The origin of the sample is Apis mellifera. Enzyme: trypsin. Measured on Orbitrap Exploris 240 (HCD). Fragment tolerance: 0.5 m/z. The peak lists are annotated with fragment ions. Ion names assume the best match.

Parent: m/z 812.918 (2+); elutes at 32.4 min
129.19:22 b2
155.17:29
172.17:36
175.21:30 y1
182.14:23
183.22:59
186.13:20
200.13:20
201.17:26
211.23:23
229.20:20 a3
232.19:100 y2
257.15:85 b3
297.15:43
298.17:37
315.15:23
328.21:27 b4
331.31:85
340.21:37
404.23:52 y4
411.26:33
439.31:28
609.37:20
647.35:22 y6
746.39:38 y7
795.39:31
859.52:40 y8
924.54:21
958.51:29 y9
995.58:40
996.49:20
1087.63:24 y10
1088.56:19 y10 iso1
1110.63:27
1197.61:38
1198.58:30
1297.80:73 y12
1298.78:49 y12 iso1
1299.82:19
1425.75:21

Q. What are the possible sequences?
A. AGQAPLEVIVQDGDGR
ID confidence: 0.99
Alternative assignments: none found